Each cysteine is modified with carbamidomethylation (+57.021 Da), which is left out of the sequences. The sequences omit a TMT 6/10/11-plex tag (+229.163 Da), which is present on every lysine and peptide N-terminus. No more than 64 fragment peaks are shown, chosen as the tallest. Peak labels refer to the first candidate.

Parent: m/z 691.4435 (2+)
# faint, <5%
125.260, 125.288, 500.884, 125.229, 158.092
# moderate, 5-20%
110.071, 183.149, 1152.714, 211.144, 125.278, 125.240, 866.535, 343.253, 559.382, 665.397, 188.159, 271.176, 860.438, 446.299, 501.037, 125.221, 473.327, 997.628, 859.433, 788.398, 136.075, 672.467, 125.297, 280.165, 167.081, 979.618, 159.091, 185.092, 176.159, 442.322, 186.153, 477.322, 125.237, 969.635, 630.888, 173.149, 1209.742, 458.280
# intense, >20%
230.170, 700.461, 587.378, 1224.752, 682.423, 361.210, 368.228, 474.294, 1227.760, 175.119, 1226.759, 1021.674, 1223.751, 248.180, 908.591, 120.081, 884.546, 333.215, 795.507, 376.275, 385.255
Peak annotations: y1 175.119 | y3 385.255 | y6 682.423 | y7 795.507 | y8 908.591 | y9 1021.674 | b1 361.210 | b2 474.294 | b3 587.378 | b4 700.461 | b6 884.546 | b7 997.628 | y1-NH3 158.092 | y2-NH3 271.176 | y3-NH3 368.228 | y6-NH3 665.397 | b6-H2O 866.535 | b7-H2O 979.618 | a1 333.215 | a2 446.299 | a3 559.382 | a4 672.467 | a7 969.635 | int(PS-H2O) 167.081 | int(LP-CO) 183.149 | int(PS) 185.092 | int(LP) 211.144 | tag ion 230.170
Peptide: MLLLPSIPIR
Assignment confidence: 0.99
Mods: only the fixed ones
Error: -0.4 ppm
Share of listed intensity explained: 62%
Cleavages seen: 7 of 9
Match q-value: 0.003
Termini: one end was not made by the enzyme
Order taken from the database: P5-S6, P8-I9

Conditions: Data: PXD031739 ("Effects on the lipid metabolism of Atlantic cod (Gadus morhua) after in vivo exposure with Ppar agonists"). The origin of the sample is Gadus morhua. Experimental condition: material: liver. Enzyme: trypsin. Fragmentation by HCD; spectra measured on Q Exactive.